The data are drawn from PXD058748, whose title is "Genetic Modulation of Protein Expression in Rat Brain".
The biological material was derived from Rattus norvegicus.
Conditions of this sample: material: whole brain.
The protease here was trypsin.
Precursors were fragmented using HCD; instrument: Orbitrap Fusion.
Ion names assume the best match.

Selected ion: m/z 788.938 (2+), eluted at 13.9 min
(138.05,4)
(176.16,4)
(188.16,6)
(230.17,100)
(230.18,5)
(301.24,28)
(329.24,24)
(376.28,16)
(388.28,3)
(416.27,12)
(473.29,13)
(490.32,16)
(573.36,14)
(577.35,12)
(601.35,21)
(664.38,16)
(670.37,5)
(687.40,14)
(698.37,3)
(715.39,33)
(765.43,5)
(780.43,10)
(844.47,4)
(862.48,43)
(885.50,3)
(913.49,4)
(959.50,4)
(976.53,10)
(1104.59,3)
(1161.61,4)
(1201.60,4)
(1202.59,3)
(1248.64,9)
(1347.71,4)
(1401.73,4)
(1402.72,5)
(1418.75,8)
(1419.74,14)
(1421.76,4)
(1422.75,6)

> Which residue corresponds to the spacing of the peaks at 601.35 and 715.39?
A gap of 114.04 fits asparagine (N), residue mass 114.04.

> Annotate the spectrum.
376.28 -> y1 +K(tmt); 490.32 -> y2 +N; 577.35 -> y3 +S; 664.38 -> y4 +S; 765.43 -> y5 +T; 862.48 -> y6 +P; 976.53 -> y7 +N; 1104.59 -> y8 +Q; 1161.61 -> y9 +G; 1248.64 -> y10 +S; 329.24 -> b1 +(tmt)-V; 416.27 -> b2 +S; 473.29 -> b3 +G; 601.35 -> b4 +Q; 715.39 -> b5 +N; 913.49 -> b7 +PT; 1201.60 -> b10 +SSN; 844.47 -> y6-18; 959.50 -> y7-17; 698.37 -> b5-17; 301.24 -> a1; 388.28 -> a2; 573.36 -> a4; 687.40 -> a5; 885.50 -> a7; 780.43 -> parent-17^2+; 230.17 -> intact tag

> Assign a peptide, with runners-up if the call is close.
(tmt)-VSGQNPTSSNK(tmt) (prob. 99%)

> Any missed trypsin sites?
No missed sites.

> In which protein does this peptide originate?
Thy-1 membrane glycoprotein (Thy1, P01830), residues 108 to 118.

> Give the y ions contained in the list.
y1, y2, y3, y4, y5, y6, y7, y8, y9 and y10.

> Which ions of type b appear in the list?
b1, b2, b3, b4, b5, b7 and b10.